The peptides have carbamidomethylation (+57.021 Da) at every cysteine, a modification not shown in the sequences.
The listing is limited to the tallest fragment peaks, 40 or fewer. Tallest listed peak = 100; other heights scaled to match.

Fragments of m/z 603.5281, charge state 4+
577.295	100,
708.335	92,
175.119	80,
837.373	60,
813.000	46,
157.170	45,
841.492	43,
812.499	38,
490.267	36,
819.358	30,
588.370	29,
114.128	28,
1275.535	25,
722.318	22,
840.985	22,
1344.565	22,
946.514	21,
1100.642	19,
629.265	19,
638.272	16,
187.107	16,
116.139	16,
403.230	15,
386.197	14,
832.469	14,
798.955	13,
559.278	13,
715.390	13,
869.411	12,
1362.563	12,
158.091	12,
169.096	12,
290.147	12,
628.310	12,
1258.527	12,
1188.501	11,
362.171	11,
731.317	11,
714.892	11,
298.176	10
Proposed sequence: [Dimethyl]-ASPALGSGHHDGSGDSLEMSSLDR, tentative, 40%
Peak labels:
mz,ion
158.091,y1-17
169.096,b2-18
175.119,y1
187.107,b2
290.147,y2
386.197,y3-17
403.230,y3
490.267,y4
559.278,y5-18
577.295,y5
708.335,y6
722.318,b16-18^2+
731.317,b16^2+
819.358,y7-18
837.373,y7

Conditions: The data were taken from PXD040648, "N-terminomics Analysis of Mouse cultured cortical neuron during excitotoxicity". In terms of species, the sample is from Mus musculus. Sample details: strain: C57BL/6; material: primary cortical neurons (embryonic, 7 days in vitro); medium: neurobasal medium with B27; extract: N-terminal peptide enrichment (TAILS); fraction: fraction 2. Proteolysis was carried out with trypsin. Instrument: LTQ Orbitrap; fragmentation: HCD.